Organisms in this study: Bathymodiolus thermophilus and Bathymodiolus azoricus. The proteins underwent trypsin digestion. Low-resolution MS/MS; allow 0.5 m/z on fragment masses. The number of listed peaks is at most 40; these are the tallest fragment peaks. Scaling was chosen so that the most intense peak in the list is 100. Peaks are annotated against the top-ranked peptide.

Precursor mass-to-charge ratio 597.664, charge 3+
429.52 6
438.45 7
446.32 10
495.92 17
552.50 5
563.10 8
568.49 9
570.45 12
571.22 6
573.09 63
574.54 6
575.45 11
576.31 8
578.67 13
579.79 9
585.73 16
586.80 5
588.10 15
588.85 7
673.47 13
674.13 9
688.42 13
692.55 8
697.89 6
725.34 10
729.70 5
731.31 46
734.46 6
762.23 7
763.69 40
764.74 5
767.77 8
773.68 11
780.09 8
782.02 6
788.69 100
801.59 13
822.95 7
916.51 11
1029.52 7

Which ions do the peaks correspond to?
y5 (575.45), y6 (688.42), y7 (801.59), y8 (916.51), y9 (1029.52), y13++ (731.31), y14++ (788.69), b7 (762.23), b8++ (438.45), b9++ (495.92), b10++ (552.50), b14++ (773.68), b15++ (822.95), y10-H2O++ (570.45), a7 (734.46), y4 or b4 (446.32), y12++ or b12++ (673.47)

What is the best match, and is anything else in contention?
SKDDTSKLDLLESLVK
Assignment confidence: confident

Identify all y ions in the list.
y5, y6, y7, y8, y9, y13 and y14.

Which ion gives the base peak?
The ion at m/z 788.69 is y14++, corresponding to the last 14 residues (DDTSKLDLLESLVK), charge 2+.

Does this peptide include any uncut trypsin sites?
missed=2; after K2 and K7.